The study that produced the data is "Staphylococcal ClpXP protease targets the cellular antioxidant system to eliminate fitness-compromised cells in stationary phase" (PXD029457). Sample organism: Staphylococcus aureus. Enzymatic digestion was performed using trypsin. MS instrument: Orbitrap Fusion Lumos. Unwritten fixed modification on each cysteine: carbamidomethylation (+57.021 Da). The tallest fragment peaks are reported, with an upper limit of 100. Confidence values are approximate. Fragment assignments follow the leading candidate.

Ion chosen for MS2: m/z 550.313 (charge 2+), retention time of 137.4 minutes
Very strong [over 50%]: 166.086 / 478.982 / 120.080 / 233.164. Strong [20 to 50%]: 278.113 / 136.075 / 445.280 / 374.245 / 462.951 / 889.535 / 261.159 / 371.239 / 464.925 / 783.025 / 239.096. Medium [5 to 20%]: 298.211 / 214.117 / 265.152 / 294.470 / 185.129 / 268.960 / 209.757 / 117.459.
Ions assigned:
* 120.080 = F immonium
* 136.075 = Y immonium
* 166.086 = y(1)
* 185.129 = int LA
* 214.117 = int NV
* 233.164 = a(2)
* 261.159 = b(2)
* 265.152 = y(2)
* 278.113 = int YN
* 298.211 = int LLA
* 374.245 = b(3)
* 445.280 = b(4)
Leading candidate: FLLALYNVF, probability 99%
PTMs: none; Molecular formula: C57H82N10O12; Bonds covered: 5 of 8; Species: Staphylococcus aureus; Termini: one end was not made by the enzyme